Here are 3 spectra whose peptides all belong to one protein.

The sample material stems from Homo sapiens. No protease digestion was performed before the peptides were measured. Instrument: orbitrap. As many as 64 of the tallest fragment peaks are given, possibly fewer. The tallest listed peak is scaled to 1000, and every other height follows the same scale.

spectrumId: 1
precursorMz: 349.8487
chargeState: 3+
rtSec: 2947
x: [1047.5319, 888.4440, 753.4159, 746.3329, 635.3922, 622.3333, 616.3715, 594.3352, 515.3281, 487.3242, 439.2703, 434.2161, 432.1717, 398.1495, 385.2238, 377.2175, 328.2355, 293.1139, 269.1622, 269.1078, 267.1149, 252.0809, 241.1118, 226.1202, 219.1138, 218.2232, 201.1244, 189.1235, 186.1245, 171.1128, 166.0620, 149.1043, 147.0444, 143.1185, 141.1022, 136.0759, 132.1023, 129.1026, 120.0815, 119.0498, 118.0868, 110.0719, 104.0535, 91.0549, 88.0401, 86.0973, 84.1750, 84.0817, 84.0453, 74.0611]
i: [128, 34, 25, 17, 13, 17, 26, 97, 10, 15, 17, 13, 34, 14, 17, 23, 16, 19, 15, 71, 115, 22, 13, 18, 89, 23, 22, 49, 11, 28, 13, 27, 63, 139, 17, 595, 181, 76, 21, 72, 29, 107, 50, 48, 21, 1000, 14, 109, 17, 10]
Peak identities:
132.1023 y1 +I
189.1235 y2 +G
487.3242 y5 +KGL
616.3715 y6 +E
377.2175 y7(2+) +H
432.1717 b3 +YMH
746.3329 b6 +EKG
171.1128 y2-H2O
267.1149 a2
1047.5319 p
186.1245 internal KG
241.1118 internal MH-CO
269.1078 internal MH
398.1495 internal MHE
84.0453 Imm-E-H2O
84.0817 Imm-K-NH3
86.0973 Imm-L/I
104.0535 Imm-M
110.0719 Imm-H
136.0759 Imm-Y
What it could be:
* YMHEKGLGI: confident

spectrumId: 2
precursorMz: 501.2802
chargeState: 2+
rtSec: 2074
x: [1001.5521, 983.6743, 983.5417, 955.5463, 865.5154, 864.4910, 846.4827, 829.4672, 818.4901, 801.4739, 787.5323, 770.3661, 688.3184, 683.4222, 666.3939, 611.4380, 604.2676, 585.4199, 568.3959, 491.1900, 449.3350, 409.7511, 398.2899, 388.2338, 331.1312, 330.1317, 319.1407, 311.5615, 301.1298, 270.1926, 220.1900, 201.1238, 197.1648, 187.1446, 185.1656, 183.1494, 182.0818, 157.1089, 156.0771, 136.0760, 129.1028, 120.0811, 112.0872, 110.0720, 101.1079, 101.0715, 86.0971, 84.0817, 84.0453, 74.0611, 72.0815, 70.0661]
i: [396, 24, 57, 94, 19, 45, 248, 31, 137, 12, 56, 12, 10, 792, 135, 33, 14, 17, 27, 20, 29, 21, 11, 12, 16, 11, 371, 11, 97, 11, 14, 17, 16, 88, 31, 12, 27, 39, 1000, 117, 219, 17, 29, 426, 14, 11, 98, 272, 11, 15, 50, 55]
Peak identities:
156.0771 y1 +H
319.1407 y2 +Y
491.1900 y4 +GD
604.2676 y5 +L
270.1926 b2 +RI
398.2899 b3 +K
568.3959 b5 +LG
683.4222 b6 +D
846.4827 b7 +Y
301.1298 y2-H2O
666.3939 b6-NH3
829.4672 b7-NH3
818.4901 a7
1001.5521 p
84.0817 Imm-K-NH3
86.0971 Imm-L/I
101.1079 Imm-K
110.0720 Imm-H
112.0872 Imm-R-NH3
136.0760 Imm-Y
What it could be:
* RIKLGDYH: confident

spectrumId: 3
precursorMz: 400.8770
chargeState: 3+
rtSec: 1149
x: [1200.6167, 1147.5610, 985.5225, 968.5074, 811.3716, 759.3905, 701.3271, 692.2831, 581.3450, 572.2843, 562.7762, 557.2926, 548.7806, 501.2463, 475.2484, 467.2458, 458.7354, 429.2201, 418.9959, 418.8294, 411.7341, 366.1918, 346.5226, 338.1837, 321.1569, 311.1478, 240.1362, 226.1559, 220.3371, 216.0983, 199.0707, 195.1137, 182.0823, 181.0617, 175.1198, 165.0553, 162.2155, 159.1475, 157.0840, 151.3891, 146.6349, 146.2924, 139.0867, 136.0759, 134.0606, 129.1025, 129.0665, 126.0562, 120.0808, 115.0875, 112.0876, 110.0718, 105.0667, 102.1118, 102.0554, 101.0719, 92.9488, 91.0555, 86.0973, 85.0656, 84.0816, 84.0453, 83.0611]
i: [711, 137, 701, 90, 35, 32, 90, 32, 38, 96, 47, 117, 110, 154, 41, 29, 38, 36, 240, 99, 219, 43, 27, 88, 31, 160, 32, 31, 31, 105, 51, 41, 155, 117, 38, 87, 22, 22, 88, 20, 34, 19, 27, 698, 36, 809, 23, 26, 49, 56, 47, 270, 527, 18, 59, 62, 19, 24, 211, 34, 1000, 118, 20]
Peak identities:
182.0823 y1 +Y
338.1837 y2 +R
501.2463 y3 +Y
572.2843 y4 +A
701.3271 y5 +E
429.2201 y6(2+) +R
985.5225 y7 +K
557.2926 y8(2+) +Q
216.0983 b2 +SQ
321.1569 y2-NH3
548.7806 y8-NH3(2+)
199.0707 b2-NH3
1200.6167 p
84.0453 Imm-E-H2O
84.0816 Imm-K-NH3
101.0719 Imm-Q
102.0554 Imm-E
112.0876 Imm-R-NH3
136.0759 Imm-Y
What it could be:
* SQKREAYRY: confident

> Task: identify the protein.
Protein sel-1 homolog 1 (SEL1L, Q9UBV2).

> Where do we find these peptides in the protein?
SQKREAYRY (201-209), RIKLGDYH (630-637), YMHEKGLGI (672-680).

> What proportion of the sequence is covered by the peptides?
They cover 26 of 794 residues (3%).